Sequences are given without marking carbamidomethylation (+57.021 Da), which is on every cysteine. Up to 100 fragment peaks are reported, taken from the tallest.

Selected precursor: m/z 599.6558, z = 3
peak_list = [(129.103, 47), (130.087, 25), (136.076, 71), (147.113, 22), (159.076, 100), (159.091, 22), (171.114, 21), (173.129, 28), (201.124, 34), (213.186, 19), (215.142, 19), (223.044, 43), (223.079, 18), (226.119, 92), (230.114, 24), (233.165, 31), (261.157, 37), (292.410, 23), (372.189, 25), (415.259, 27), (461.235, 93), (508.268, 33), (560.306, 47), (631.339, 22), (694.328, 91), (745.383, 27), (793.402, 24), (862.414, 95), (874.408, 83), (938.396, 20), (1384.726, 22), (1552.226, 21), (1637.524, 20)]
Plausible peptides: {"LSITPSPQVENAVAENK": "confident, 99%"}
Monoisotopic mass: 1795.9316 Da | Precursor mass error: +7.8 ppm | Cleavages seen: 8 of 16 | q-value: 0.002 | Measured neutral mass: 1795.946 Da
Peak identities:
- 147.113: y1
- 261.157: y2
- 461.235: y4
- 560.306: y5
- 631.339: y6
- 745.383: y7
- 201.124: b2
- 415.259: b4
- 129.103: y1-H2O
- 130.087: y1-NH3
- 372.189: y3-H2O
- 173.129: a2

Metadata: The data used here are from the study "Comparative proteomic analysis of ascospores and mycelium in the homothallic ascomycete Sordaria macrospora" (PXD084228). The analysed material came from Sordaria macrospora. Mycelium (liquid SWG, 4 days) or ascospores (solid SWG, 9-12 days) ground in liquid nitrogen, lysed; 12% SDS-PAGE lanes cut into 6 slices, in-gel digestion, C18 STAGE tips; nanoLC C18 on Q Exactive HF, data-dependent top-10 HCD. Experimental condition: genotype: wild type; medium: SWG medium. The protease used was trypsin. Instrument = Q Exactive HF; fragmentation = HCD.